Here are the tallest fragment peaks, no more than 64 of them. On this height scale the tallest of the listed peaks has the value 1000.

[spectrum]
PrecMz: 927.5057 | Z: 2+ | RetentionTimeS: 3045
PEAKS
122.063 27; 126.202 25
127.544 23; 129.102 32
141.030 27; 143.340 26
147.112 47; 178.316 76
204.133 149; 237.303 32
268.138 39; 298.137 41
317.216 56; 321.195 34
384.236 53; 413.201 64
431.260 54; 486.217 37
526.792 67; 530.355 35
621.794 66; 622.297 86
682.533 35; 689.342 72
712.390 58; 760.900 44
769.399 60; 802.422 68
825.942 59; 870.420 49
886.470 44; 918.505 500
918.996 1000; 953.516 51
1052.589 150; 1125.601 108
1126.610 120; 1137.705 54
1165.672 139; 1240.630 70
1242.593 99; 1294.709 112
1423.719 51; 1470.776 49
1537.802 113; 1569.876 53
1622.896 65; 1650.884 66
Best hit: QRVPLSSNAVIEENLGK, probability 99%
Mods: none
Measured neutral mass: 1852.997 Da
Assigned peaks: 129.102 [y1-H2O], 147.112 [y1], 204.133 [y2], 268.138 [b2-NH3], 317.216 [y3], 384.236 [b3], 431.260 [y4], 486.217 [int(IEEN)], 526.792 [b10++], 689.342 [y6], 712.390 [b13++], 760.900 [b14-NH3++], 769.399 [b14++], 802.422 [y7], 825.942 [b15++], 918.505 [p-H2O++], 918.996 [p-NH3++], 953.516 [b9], 1052.589 [b10], 1165.672 [b11], 1294.709 [b12], 1470.776 [y14], 1537.802 [b14], 1569.876 [y15], 1650.884 [b15]

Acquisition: The study covers Yarrowia lipolytica and Rhodotorula toruloides. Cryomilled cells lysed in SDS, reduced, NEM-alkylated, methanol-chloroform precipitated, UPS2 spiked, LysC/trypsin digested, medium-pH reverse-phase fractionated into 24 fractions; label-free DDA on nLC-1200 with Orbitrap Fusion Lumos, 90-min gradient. Recorded for this sample: strain: IFO0880; material: cells; method: label-free data-dependent acquisition, Orbitrap Fusion Lumos. Protein digestion was performed with trypsin. Fragmentation = HCD.